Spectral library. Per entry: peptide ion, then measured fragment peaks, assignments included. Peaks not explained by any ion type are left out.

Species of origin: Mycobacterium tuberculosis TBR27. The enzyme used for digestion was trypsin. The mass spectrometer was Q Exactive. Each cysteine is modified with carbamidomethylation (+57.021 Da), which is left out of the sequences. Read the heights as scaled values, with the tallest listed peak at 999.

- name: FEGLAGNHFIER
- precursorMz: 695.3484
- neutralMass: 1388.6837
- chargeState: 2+
|| m/z || Intensität || Zuordnung ||
|| 120.081 || 740 || imm(F) ||
|| 143.118 || 138 || int(GL-CO) ||
|| 158.092 || 43 || y1-NH3 ||
|| 171.112 || 159 || int(GL) ||
|| 175.119 || 507 || y1 ||
|| 187.071 || 160 || int(EG) ||
|| 249.123 || 793 || a2 ||
|| 250.122 || 49 || a2 13C ||
|| 277.118 || 631 || b2 ||
|| 300.154 || 70 || int(EGL) ||
|| 304.162 || 154 || y2 ||
|| 316.128 || 48 || b3-H2O ||
|| 334.139 || 999 || b3 ||
|| 417.243 || 185 || y3 ||
|| 428.211 || 58 || y7-NH3++ ||
|| 436.721 || 69 || y7++ ||
|| 472.242 || 372 || y8++ ||
|| 528.783 || 59 || y9++ ||
|| 548.785 || 58 || y10-NH3++ ||
|| 557.293 || 374 || y10++ ||
|| 564.314 || 278 || y4 ||
|| 686.839 || 52 || p-NH3++ ||
|| 701.373 || 270 || y5 ||
|| 815.417 || 150 || y6 ||
|| 872.436 || 767 || y7 ||
|| 926.448 || 115 || y8-NH3 ||
|| 943.472 || 912 || y8 ||
|| 1113.581 || 503 || y10 ||
$$$$
Probability correct: 99%

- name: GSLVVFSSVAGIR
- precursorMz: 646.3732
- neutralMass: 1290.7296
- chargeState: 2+
|| m/z || Intensität || Zuordnung ||
|| 120.081 || 65 || imm(F) ||
|| 143.118 || 44 || int(VA-CO) ||
|| 171.113 || 31 || int(VA) ||
|| 171.149 || 59 || int(VV-CO) ||
|| 173.129 || 48 || int(SL-CO) ||
|| 175.119 || 196 || y1 ||
|| 185.165 || 92 || int(LV-CO) ||
|| 199.144 || 43 || int(VV) ||
|| 201.123 || 36 || int(SL) ||
|| 213.160 || 56 || int(LV) ||
|| 240.134 || 741 || b3-H2O ||
|| 258.145 || 346 || b3 ||
|| 328.198 || 31 || y3-NH3 ||
|| 329.218 || 189 || a4 ||
|| 339.203 || 75 || b4-H2O ||
|| 345.225 || 102 || y3 ||
|| 357.214 || 256 || b4 ||
|| 399.233 || 51 || y4-NH3 ||
|| 416.262 || 122 || y4 ||
|| 428.289 || 65 || a5 ||
|| 456.282 || 37 || b5 ||
|| 459.261 || 28 || y9-H2O++ ||
|| 515.334 || 75 || y5 ||
|| 602.361 || 179 || y6 ||
|| 689.394 || 481 || y7 ||
|| 818.453 || 37 || y8-H2O ||
|| 819.446 || 31 || y8-H2O 13C ||
|| 836.463 || 999 || y8 ||
|| 917.521 || 39 || y9-H2O ||
|| 918.520 || 40 || y9-H2O 13C ||
|| 935.532 || 901 || y9 ||
|| 1034.603 || 166 || y10 ||
$$$$
Probability correct: 99%